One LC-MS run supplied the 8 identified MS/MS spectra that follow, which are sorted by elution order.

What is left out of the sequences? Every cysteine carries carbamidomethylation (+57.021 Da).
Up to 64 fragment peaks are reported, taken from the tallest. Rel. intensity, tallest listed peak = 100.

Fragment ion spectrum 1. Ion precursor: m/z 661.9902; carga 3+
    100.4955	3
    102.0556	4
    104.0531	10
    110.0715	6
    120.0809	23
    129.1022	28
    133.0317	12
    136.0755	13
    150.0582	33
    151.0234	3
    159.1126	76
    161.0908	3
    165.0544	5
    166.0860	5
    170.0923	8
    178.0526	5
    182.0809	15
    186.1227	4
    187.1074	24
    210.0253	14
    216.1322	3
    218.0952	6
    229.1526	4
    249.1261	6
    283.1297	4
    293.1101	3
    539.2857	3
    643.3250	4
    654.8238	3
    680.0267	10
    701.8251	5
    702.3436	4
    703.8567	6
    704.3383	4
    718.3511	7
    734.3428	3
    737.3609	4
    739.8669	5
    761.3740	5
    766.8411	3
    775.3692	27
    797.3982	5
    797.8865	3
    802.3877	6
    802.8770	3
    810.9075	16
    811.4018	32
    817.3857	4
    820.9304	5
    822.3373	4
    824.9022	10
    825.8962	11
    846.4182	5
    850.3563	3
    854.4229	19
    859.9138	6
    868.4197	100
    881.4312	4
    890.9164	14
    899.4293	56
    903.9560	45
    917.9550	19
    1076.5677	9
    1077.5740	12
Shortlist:
* SVFGDRSTGETIRSQNVM [0.90]
Modified residues: none
Cleavage: one end was not made by the enzyme
Order not shown by the fragments: S1-V2, G4-D5, R6-R13, S14-Q15
Fragment annotation:
    100.4955	3 <?>
    102.0556	4 <imm. E>
    104.0531	10 <imm. M>
    110.0715	6 <?>
    120.0809	23 <imm. F>
    129.1022	28 <?>
    133.0317	12 <?>
    136.0755	13 <?>
    150.0582	33 <y1>
    151.0234	3 <?>
    159.1126	76 <a2>
    161.0908	3 <?>
    165.0544	5 <?>
    166.0860	5 <?>
    170.0923	8 <?>
    178.0526	5 <?>
    182.0809	15 <?>
    186.1227	4 <?>
    187.1074	24 <b2>
    210.0253	14 <?>
    216.1322	3 <?>
    218.0952	6 <?>
    229.1526	4 <?>
    249.1261	6 <y2>
    283.1297	4 <?>
    293.1101	3 <?>
    539.2857	3 <?>
    643.3250	4 <?>
    654.8238	3 <?>
    680.0267	10 <?>
    701.8251	5 <?>
    702.3436	4 <?>
    703.8567	6 <b13 2+>
    704.3383	4 <?>
    718.3511	7 <?>
    734.3428	3 <?>
    737.3609	4 <?>
    739.8669	5 <y13 2+>
    761.3740	5 <?>
    766.8411	3 <?>
    775.3692	27 <?>
    797.3982	5 <?>
    797.8865	3 <?>
    802.3877	6 <b15-H2O 2+>
    802.8770	3 <?>
    810.9075	16 <?>
    811.4018	32 <b15 2+>
    817.3857	4 <y15-NH3 2+>
    820.9304	5 <?>
    822.3373	4 <?>
    824.9022	10 <?>
    825.8962	11 <y15 2+>
    846.4182	5 <?>
    850.3563	3 <?>
    854.4229	19 <?>
    859.9138	6 <b16-NH3 2+>
    868.4197	100 <b16 2+>
    881.4312	4 <?>
    890.9164	14 <y16-NH3 2+>
    899.4293	56 <y16 2+>
    903.9560	45 <?>
    917.9550	19 <b17 2+>
    1076.5677	9 <?>
    1077.5740	12 <?>

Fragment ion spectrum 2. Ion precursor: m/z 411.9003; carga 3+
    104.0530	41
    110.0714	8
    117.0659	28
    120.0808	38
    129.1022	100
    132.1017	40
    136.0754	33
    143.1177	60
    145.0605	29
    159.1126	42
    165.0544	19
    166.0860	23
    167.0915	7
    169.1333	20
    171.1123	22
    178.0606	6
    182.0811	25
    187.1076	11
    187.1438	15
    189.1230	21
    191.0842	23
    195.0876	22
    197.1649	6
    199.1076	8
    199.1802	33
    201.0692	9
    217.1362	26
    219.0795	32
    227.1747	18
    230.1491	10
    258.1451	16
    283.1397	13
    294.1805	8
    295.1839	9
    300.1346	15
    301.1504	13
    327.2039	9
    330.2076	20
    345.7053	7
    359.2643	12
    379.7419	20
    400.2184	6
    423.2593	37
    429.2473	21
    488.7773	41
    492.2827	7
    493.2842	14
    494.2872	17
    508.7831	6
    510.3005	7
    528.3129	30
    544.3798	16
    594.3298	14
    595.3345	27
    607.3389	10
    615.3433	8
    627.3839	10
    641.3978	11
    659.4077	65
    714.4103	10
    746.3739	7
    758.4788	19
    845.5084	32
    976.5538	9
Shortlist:
* SGIMSVN(+0.98)GKKVL [0.99]
Modified residues: deamidation on N7
Order not shown by the fragments: S1-G2, G8-K9, K10-V11
Fragment annotation:
    104.0530	41 <imm. M>
    110.0714	8 <?>
    117.0659	28 <a2>
    120.0808	38 <?>
    129.1022	100 <?>
    132.1017	40 <y1>
    136.0754	33 <?>
    143.1177	60 <?>
    145.0605	29 <b2>
    159.1126	42 <?>
    165.0544	19 <?>
    166.0860	23 <?>
    167.0915	7 <?>
    169.1333	20 <?>
    171.1123	22 <?>
    178.0606	6 <?>
    182.0811	25 <?>
    187.1076	11 <?>
    187.1438	15 <?>
    189.1230	21 <?>
    191.0842	23 <?>
    195.0876	22 <?>
    197.1649	6 <?>
    199.1076	8 <?>
    199.1802	33 <?>
    201.0692	9 <?>
    217.1362	26 <?>
    219.0795	32 <?>
    227.1747	18 <?>
    230.1491	10 <a3>
    258.1451	16 <b3>
    283.1397	13 <?>
    294.1805	8 <?>
    295.1839	9 <?>
    300.1346	15 <?>
    301.1504	13 <internal N(+0.98)GK>
    327.2039	9 <?>
    330.2076	20 <y6 2+>
    345.7053	7 <?>
    359.2643	12 <y3>
    379.7419	20 <y7 2+>
    400.2184	6 <internal VN(+0.98)GK>
    423.2593	37 <y8 2+>
    429.2473	21 <internal N(+0.98)GKK>
    488.7773	41 <y9 2+>
    492.2827	7 <?>
    493.2842	14 <?>
    494.2872	17 <?>
    508.7831	6 <?>
    510.3005	7 <?>
    528.3129	30 <?>
    544.3798	16 <y5>
    594.3298	14 <?>
    595.3345	27 <?>
    607.3389	10 <?>
    615.3433	8 <?>
    627.3839	10 <?>
    641.3978	11 <?>
    659.4077	65 <y6>
    714.4103	10 <?>
    746.3739	7 <?>
    758.4788	19 <y7>
    845.5084	32 <y8>
    976.5538	9 <y9>

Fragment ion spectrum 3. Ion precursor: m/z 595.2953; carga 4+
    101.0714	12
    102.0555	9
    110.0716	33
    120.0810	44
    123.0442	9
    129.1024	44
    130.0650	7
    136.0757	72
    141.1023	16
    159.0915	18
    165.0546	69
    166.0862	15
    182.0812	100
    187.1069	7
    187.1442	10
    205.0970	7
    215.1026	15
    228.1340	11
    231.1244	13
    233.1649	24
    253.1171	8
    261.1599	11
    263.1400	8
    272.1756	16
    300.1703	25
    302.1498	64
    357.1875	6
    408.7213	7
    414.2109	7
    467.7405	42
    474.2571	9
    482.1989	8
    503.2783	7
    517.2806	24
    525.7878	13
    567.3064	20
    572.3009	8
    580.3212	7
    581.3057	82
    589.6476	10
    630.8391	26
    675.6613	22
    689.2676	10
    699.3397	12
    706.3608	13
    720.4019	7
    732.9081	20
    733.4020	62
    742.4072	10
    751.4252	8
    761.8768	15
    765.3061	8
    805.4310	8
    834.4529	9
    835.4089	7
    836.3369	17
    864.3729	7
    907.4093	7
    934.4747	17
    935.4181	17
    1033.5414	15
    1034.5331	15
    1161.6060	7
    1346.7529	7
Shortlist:
* VDTPRHVEVQVFGDHHGNAVY selected as M+2 [0.98]
Modified residues: none
Order not shown by the fragments: V1-D2, T3-H6, F12-N18
Fragment annotation:
    101.0714	12 <imm. Q>
    102.0555	9 <imm. E>
    110.0716	33 <imm. H>
    120.0810	44 <imm. F>
    123.0442	9 <?>
    129.1024	44 <?>
    130.0650	7 <?>
    136.0757	72 <imm. Y>
    141.1023	16 <?>
    159.0915	18 <?>
    165.0546	69 <?>
    166.0862	15 <?>
    182.0812	100 <y1>
    187.1069	7 <a2>
    187.1442	10 <?>
    205.0970	7 <internal FG>
    215.1026	15 <b2>
    228.1340	11 <internal VQ>
    231.1244	13 <?>
    233.1649	24 <?>
    253.1171	8 <?>
    261.1599	11 <?>
    263.1400	8 <y2-H2O>
    272.1756	16 <?>
    300.1703	25 <?>
    302.1498	64 <?>
    357.1875	6 <?>
    408.7213	7 <?>
    414.2109	7 <?>
    467.7405	42 <b8 2+>
    474.2571	9 <?>
    482.1989	8 <?>
    503.2783	7 <?>
    517.2806	24 <b9 2+>
    525.7878	13 <?>
    567.3064	20 <?>
    572.3009	8 <b10-H2O 2+>
    580.3212	7 <?>
    581.3057	82 <b10 2+>
    589.6476	10 <?>
    630.8391	26 <b11 2+>
    675.6613	22 <b18 3+>
    689.2676	10 <?>
    699.3397	12 <b19 3+>
    706.3608	13 <b6>
    720.4019	7 <?>
    732.9081	20 <?>
    733.4020	62 <?>
    742.4072	10 <?>
    751.4252	8 <?>
    761.8768	15 <?>
    765.3061	8 <?>
    805.4310	8 <b7>
    834.4529	9 <?>
    835.4089	7 <?>
    836.3369	17 <?>
    864.3729	7 <?>
    907.4093	7 <?>
    934.4747	17 <b8>
    935.4181	17 <?>
    1033.5414	15 <b9>
    1034.5331	15 <?>
    1161.6060	7 <b10>
    1346.7529	7 <?>

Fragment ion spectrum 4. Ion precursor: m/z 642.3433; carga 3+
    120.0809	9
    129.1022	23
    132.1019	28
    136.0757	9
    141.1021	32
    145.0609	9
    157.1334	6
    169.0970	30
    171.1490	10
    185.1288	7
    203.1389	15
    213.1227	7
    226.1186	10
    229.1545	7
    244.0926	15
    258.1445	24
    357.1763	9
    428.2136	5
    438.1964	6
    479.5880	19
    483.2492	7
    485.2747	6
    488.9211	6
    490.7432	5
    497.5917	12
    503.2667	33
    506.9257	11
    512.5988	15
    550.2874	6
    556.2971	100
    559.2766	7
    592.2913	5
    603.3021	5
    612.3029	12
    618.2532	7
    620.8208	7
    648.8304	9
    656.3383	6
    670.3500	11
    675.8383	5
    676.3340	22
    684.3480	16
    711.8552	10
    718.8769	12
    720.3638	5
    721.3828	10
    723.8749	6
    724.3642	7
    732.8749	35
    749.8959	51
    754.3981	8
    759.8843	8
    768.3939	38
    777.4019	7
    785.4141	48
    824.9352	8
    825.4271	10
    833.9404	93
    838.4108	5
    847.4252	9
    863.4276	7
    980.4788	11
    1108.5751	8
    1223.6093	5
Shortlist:
* SGLPAGPDREGSLKDQLAL selected as M+1 [0.90]
Modified residues: none
Order not shown by the fragments: S1-G2, P7-E10, G11-L17
Fragment annotation:
    120.0809	9 <?>
    129.1022	23 <?>
    132.1019	28 <y1>
    136.0757	9 <?>
    141.1021	32 <?>
    145.0609	9 <b2>
    157.1334	6 <?>
    169.0970	30 <?>
    171.1490	10 <?>
    185.1288	7 <y2-H2O>
    203.1389	15 <y2>
    213.1227	7 <?>
    226.1186	10 <internal PAG>
    229.1545	7 <?>
    244.0926	15 <?>
    258.1445	24 <b3>
    357.1763	9 <internal DQL>
    428.2136	5 <internal DQLA>
    438.1964	6 <internal PAGPD>
    479.5880	19 <?>
    483.2492	7 <?>
    485.2747	6 <internal LKDQ>
    488.9211	6 <?>
    490.7432	5 <b10 2+>
    497.5917	12 <?>
    503.2667	33 <?>
    506.9257	11 <?>
    512.5988	15 <?>
    550.2874	6 <?>
    556.2971	100 <y16 3+>
    559.2766	7 <?>
    592.2913	5 <?>
    603.3021	5 <?>
    612.3029	12 <?>
    618.2532	7 <?>
    620.8208	7 <?>
    648.8304	9 <?>
    656.3383	6 <?>
    670.3500	11 <?>
    675.8383	5 <?>
    676.3340	22 <?>
    684.3480	16 <?>
    711.8552	10 <?>
    718.8769	12 <?>
    720.3638	5 <?>
    721.3828	10 <y13 2+>
    723.8749	6 <?>
    724.3642	7 <?>
    732.8749	35 <?>
    749.8959	51 <y14 2+>
    754.3981	8 <?>
    759.8843	8 <?>
    768.3939	38 <?>
    777.4019	7 <?>
    785.4141	48 <y15 2+>
    824.9352	8 <y16-H2O 2+>
    825.4271	10 <y16-NH3 2+>
    833.9404	93 <y16 2+>
    838.4108	5 <?>
    847.4252	9 <?>
    863.4276	7 <?>
    980.4788	11 <b10>
    1108.5751	8 <?>
    1223.6093	5 <?>

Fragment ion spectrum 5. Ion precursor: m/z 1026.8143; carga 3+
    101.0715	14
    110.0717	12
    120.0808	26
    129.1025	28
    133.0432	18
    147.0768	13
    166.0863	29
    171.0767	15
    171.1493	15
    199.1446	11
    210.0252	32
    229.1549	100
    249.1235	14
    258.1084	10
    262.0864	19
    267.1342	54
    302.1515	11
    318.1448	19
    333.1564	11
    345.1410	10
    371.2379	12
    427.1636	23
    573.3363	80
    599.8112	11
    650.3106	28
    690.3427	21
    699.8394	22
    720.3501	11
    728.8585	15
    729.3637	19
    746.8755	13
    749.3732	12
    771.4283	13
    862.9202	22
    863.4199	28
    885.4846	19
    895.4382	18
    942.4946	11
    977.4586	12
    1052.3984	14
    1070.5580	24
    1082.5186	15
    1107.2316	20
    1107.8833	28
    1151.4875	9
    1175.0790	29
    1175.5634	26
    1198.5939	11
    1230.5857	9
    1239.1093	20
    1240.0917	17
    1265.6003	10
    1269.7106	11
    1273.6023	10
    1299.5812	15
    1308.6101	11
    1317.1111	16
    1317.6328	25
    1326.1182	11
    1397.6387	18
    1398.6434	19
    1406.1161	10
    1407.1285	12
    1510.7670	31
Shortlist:
* RITTTPTNGQQGNSLEEVVHADQSSCTF selected as M+1 [0.99]
Modified residues: only the fixed ones
Order not shown by the fragments: R1-T3, P6-T7, G12-S14, L15-V18, H20-D22
Fragment annotation:
    101.0715	14 <imm. Q>
    110.0717	12 <imm. H>
    120.0808	26 <imm. F>
    129.1025	28 <?>
    133.0432	18 <imm. C(cam)>
    147.0768	13 <?>
    166.0863	29 <y1>
    171.0767	15 <?>
    171.1493	15 <internal VV-CO>
    199.1446	11 <internal VV>
    210.0252	32 <?>
    229.1549	100 <?>
    249.1235	14 <y2-H2O>
    258.1084	10 <?>
    262.0864	19 <internal CT>
    267.1342	54 <y2>
    302.1515	11 <?>
    318.1448	19 <?>
    333.1564	11 <?>
    345.1410	10 <?>
    371.2379	12 <b3>
    427.1636	23 <y3>
    573.3363	80 <b5>
    599.8112	11 <b11 2+>
    650.3106	28 <?>
    690.3427	21 <?>
    699.8394	22 <?>
    720.3501	11 <b14-NH3 2+>
    728.8585	15 <b14 2+>
    729.3637	19 <b14 2+ iso1>
    746.8755	13 <?>
    749.3732	12 <?>
    771.4283	13 <b7>
    862.9202	22 <?>
    863.4199	28 <?>
    885.4846	19 <b8>
    895.4382	18 <?>
    942.4946	11 <b9>
    977.4586	12 <?>
    1052.3984	14 <y9>
    1070.5580	24 <b10>
    1082.5186	15 <?>
    1107.2316	20 <?>
    1107.8833	28 <?>
    1151.4875	9 <y10>
    1175.0790	29 <b22 2+>
    1175.5634	26 <?>
    1198.5939	11 <b11>
    1230.5857	9 <b23-NH3 2+>
    1239.1093	20 <b23 2+>
    1240.0917	17 <?>
    1265.6003	10 <?>
    1269.7106	11 <?>
    1273.6023	10 <b24-H2O 2+>
    1299.5812	15 <?>
    1308.6101	11 <?>
    1317.1111	16 <b25-H2O 2+>
    1317.6328	25 <b25-NH3 2+>
    1326.1182	11 <b25 2+>
    1397.6387	18 <b26-NH3 2+>
    1398.6434	19 <?>
    1406.1161	10 <?>
    1407.1285	12 <?>
    1510.7670	31 <?>

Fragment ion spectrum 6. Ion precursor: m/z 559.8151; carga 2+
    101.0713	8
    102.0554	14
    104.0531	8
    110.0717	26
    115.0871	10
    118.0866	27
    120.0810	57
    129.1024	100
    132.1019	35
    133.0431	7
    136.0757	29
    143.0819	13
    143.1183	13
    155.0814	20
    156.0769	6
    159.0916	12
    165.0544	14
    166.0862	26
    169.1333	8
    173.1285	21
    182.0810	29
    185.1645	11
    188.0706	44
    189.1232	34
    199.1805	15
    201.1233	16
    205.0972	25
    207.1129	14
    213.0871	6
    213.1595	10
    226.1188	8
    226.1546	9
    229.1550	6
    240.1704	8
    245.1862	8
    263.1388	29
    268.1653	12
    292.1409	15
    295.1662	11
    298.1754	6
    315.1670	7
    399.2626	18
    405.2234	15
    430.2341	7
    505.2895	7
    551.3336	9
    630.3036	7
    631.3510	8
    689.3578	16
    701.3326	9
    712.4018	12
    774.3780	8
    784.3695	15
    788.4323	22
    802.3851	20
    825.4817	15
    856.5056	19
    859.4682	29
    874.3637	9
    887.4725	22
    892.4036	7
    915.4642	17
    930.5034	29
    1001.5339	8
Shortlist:
* KDFLAGGVAAAV [0.90]
Modified residues: none
Cleavage: one end was not made by the enzyme
Order not shown by the fragments: K1-G7
Fragment annotation:
    101.0713	8 <?>
    102.0554	14 <?>
    104.0531	8 <?>
    110.0717	26 <?>
    115.0871	10 <?>
    118.0866	27 <y1>
    120.0810	57 <imm. F>
    129.1024	100 <?>
    132.1019	35 <?>
    133.0431	7 <?>
    136.0757	29 <?>
    143.0819	13 <?>
    143.1183	13 <?>
    155.0814	20 <?>
    156.0769	6 <?>
    159.0916	12 <?>
    165.0544	14 <?>
    166.0862	26 <?>
    169.1333	8 <?>
    173.1285	21 <?>
    182.0810	29 <?>
    185.1645	11 <?>
    188.0706	44 <?>
    189.1232	34 <y2>
    199.1805	15 <?>
    201.1233	16 <?>
    205.0972	25 <?>
    207.1129	14 <?>
    213.0871	6 <?>
    213.1595	10 <?>
    226.1188	8 <b2-H2O>
    226.1546	9 <?>
    229.1550	6 <?>
    240.1704	8 <?>
    245.1862	8 <?>
    263.1388	29 <?>
    268.1653	12 <?>
    292.1409	15 <?>
    295.1662	11 <?>
    298.1754	6 <?>
    315.1670	7 <?>
    399.2626	18 <?>
    405.2234	15 <?>
    430.2341	7 <b9 2+>
    505.2895	7 <?>
    551.3336	9 <?>
    630.3036	7 <?>
    631.3510	8 <?>
    689.3578	16 <b7>
    701.3326	9 <?>
    712.4018	12 <?>
    774.3780	8 <?>
    784.3695	15 <?>
    788.4323	22 <b8>
    802.3851	20 <?>
    825.4817	15 <?>
    856.5056	19 <?>
    859.4682	29 <b9>
    874.3637	9 <?>
    887.4725	22 <?>
    892.4036	7 <?>
    915.4642	17 <?>
    930.5034	29 <b10>
    1001.5339	8 <b11>

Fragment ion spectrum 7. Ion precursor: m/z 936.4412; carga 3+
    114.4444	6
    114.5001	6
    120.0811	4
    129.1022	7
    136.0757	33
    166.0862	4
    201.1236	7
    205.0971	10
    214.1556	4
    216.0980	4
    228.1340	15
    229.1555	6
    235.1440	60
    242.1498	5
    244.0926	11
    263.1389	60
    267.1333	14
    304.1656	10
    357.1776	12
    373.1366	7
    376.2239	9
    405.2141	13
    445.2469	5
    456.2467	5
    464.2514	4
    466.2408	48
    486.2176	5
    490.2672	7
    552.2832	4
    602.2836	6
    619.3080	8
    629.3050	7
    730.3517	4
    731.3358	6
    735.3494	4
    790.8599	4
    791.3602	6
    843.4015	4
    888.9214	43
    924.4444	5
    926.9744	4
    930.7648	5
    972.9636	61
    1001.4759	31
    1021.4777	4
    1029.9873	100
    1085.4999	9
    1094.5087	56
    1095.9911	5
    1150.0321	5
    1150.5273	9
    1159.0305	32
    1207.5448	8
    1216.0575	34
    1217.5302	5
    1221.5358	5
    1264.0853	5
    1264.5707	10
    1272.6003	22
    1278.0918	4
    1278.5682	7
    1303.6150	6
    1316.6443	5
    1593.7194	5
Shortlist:
* YVLNEEGGPAPVCSLEAERGPDGRSF selected as M+1 [0.99]
Modified residues: only the fixed ones
Order not shown by the fragments: Y1-V2, P11-V12, C13-R19, G20-D22, G23-S25
Fragment annotation:
    114.4444	6 <?>
    114.5001	6 <?>
    120.0811	4 <imm. F>
    129.1022	7 <?>
    136.0757	33 <imm. Y>
    166.0862	4 <y1>
    201.1236	7 <internal SL>
    205.0971	10 <?>
    214.1556	4 <?>
    216.0980	4 <internal NE-CO>
    228.1340	15 <internal LN>
    229.1555	6 <?>
    235.1440	60 <a2>
    242.1498	5 <?>
    244.0926	11 <internal NE>
    263.1389	60 <b2>
    267.1333	14 <?>
    304.1656	10 <?>
    357.1776	12 <internal LNE>
    373.1366	7 <internal NEE>
    376.2239	9 <b3>
    405.2141	13 <?>
    445.2469	5 <?>
    456.2467	5 <internal VLNE>
    464.2514	4 <?>
    466.2408	48 <y4>
    486.2176	5 <internal LNEE>
    490.2672	7 <b4>
    552.2832	4 <?>
    602.2836	6 <b5-NH3>
    619.3080	8 <b5>
    629.3050	7 <?>
    730.3517	4 <?>
    731.3358	6 <?>
    735.3494	4 <y7>
    790.8599	4 <y14 2+>
    791.3602	6 <y14 2+ iso1>
    843.4015	4 <?>
    888.9214	43 <y16 2+>
    924.4444	5 <y17 2+>
    926.9744	4 <?>
    930.7648	5 <?>
    972.9636	61 <y18 2+>
    1001.4759	31 <y19 2+>
    1021.4777	4 <y20-NH3 2+>
    1029.9873	100 <y20 2+>
    1085.4999	9 <y21-H2O 2+>
    1094.5087	56 <y21 2+>
    1095.9911	5 <?>
    1150.0321	5 <y22-H2O 2+>
    1150.5273	9 <y22-NH3 2+>
    1159.0305	32 <y22 2+>
    1207.5448	8 <y23-NH3 2+>
    1216.0575	34 <y23 2+>
    1217.5302	5 <?>
    1221.5358	5 <?>
    1264.0853	5 <y24-NH3 2+>
    1264.5707	10 <?>
    1272.6003	22 <y24 2+>
    1278.0918	4 <?>
    1278.5682	7 <?>
    1303.6150	6 <?>
    1316.6443	5 <?>
    1593.7194	5 <?>

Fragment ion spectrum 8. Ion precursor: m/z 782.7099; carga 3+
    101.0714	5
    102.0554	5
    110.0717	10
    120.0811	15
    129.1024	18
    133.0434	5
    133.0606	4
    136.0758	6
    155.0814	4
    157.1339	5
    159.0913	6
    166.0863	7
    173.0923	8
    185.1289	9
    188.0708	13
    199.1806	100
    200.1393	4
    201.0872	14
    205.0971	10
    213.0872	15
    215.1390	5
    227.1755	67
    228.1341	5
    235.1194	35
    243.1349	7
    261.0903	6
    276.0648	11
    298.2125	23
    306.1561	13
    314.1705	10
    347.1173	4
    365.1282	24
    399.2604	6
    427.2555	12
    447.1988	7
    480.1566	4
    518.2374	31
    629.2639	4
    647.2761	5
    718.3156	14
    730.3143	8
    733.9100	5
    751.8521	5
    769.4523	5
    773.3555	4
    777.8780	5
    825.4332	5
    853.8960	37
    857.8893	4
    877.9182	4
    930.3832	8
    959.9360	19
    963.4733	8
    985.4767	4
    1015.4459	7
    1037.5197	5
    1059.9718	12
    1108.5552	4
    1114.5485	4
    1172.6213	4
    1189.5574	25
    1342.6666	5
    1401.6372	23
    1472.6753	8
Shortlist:
* ILAEPDPHAPDPEKLELDCW selected as M+1 [0.99]
Modified residues: only the fixed ones
Order not shown by the fragments: P5-D6, P7-H8, P10-D11, P12-L17
Fragment annotation:
    101.0714	5 <?>
    102.0554	5 <imm. E>
    110.0717	10 <imm. H>
    120.0811	15 <?>
    129.1024	18 <?>
    133.0434	5 <imm. C(cam)>
    133.0606	4 <?>
    136.0758	6 <?>
    155.0814	4 <?>
    157.1339	5 <internal LA-CO>
    159.0913	6 <imm. W>
    166.0863	7 <?>
    173.0923	8 <internal AE-CO>
    185.1289	9 <internal LA>
    188.0708	13 <?>
    199.1806	100 <a2>
    200.1393	4 <?>
    201.0872	14 <internal AE>
    205.0971	10 <y1>
    213.0872	15 <internal PD>
    215.1390	5 <internal LE-CO>
    227.1755	67 <b2>
    228.1341	5 <?>
    235.1194	35 <internal PH>
    243.1349	7 <internal LE>
    261.0903	6 <?>
    276.0648	11 <internal DC>
    298.2125	23 <b3>
    306.1561	13 <internal PHA>
    314.1705	10 <internal LAE>
    347.1173	4 <y2-H2O>
    365.1282	24 <y2>
    399.2604	6 <a4>
    427.2555	12 <b4>
    447.1988	7 <internal PDPH>
    480.1566	4 <y3>
    518.2374	31 <internal PDPHA>
    629.2639	4 <?>
    647.2761	5 <?>
    718.3156	14 <?>
    730.3143	8 <?>
    733.9100	5 <?>
    751.8521	5 <?>
    769.4523	5 <?>
    773.3555	4 <?>
    777.8780	5 <?>
    825.4332	5 <?>
    853.8960	37 <y14 2+>
    857.8893	4 <?>
    877.9182	4 <?>
    930.3832	8 <?>
    959.9360	19 <y16 2+>
    963.4733	8 <?>
    985.4767	4 <?>
    1015.4459	7 <y17-H2O 2+>
    1037.5197	5 <?>
    1059.9718	12 <y18 2+>
    1108.5552	4 <?>
    1114.5485	4 <?>
    1172.6213	4 <?>
    1189.5574	25 <y9>
    1342.6666	5 <?>
    1401.6372	23 <y11>
    1472.6753	8 <y12>

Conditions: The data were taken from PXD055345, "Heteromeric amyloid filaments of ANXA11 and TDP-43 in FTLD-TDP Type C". The sample under study is from Homo sapiens. Experimental condition: material: prefrontal cortex, sarkosyl-insoluble filament extract; clinical group: FTLD-TDP type C; extract: sarkosyl-insoluble, chymotrypsin digest; fraction: 3. Digestion enzyme: chymotrypsin. The measurements used Q Exactive Plus as the mass spectrometer and HCD for fragmentation.